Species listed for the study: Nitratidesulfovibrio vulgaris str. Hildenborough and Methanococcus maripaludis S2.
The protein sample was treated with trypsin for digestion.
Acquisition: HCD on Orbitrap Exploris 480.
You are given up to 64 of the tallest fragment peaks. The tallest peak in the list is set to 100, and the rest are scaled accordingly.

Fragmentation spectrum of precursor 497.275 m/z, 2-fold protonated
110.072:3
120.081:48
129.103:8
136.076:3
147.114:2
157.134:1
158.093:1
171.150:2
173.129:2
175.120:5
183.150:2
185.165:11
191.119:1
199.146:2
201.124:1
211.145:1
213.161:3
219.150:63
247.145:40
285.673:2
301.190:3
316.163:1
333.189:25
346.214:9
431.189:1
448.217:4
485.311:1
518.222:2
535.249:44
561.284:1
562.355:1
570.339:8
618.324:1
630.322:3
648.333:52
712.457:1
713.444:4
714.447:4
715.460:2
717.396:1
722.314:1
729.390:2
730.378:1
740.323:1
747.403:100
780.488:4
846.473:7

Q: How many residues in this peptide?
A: 9 residues long.

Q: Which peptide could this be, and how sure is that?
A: FVVISDGTR, very high, 99%

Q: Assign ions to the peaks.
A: {"imm. F": 120.081, "y1-NH3": 158.093, "int. VV-CO": 171.150, "int. IS-CO": 173.129, "y1": 175.120, "int. VI-CO": 185.165, "int. VV": 199.146, "int. IS": 201.124, "int. VI": 213.161, "a2": 219.150, "b2": 247.145, "y3-NH3": 316.163, "y3": 333.189, "b3": 346.214, "y4-NH3": 431.189, "y4": 448.217, "y5-NH3": 518.222, "y5": 535.249, "y6-H2O": 630.322, "y6": 648.333, "y7-H2O": 729.390, "y7-NH3": 730.378, "y7": 747.403, "y8": 846.473}